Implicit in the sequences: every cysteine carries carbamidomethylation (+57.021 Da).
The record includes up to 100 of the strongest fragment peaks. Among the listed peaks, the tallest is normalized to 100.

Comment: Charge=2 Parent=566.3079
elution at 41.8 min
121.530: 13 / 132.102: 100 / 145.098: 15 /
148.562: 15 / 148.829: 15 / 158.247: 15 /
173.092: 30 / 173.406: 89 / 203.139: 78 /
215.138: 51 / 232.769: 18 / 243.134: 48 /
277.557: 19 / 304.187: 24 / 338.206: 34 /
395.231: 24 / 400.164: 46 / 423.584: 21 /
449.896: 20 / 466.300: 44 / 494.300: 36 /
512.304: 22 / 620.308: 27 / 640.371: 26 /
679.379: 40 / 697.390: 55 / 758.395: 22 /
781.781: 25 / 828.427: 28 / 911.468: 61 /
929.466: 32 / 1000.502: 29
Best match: ELLGVQGMTAL
Confidence: 0.99
Calculated monoisotopic mass: 1130.6005 Da
Bonds covered: 7 of 10
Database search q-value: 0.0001
Protein match: Prolyl tripeptidyl peptidase (ptpA2, A0A0D8FVB9)
Location: 348-358
Species: Ferrimicrobium acidiphilum
Measured neutral mass: 1130.601 Da
Termini: one end was not made by the enzyme
Peak labels:
- y1 +L, 132.102
- y2 +A, 203.139
- y3 +T, 304.187
- y6 +QGM, 620.308
- b2 +EL, 243.134
- b5 +LGV, 512.304
- b6 +Q, 640.371
- b7 +G, 697.390
- b8 +M, 828.427
- b9 +T, 929.466
- b10 +A, 1000.502
- y8-H2O, 758.395
- b3-H2O, 338.206
- b4-H2O, 395.231
- b5-H2O, 494.300
- b7-H2O, 679.379
- b9-H2O, 911.468
- a2, 215.138
- internal TA-CO, 145.098
- internal TA, 173.092

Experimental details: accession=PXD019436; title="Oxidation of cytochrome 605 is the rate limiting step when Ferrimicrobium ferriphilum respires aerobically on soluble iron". Sample: Ferrimicrobium acidiphilum DSM 19497. Sample details: strain: DSM 19497; material: cells. Proteins were cut into peptides with trypsin. Spectra were acquired by HCD fragmentation; the instrument was Orbitrap Fusion.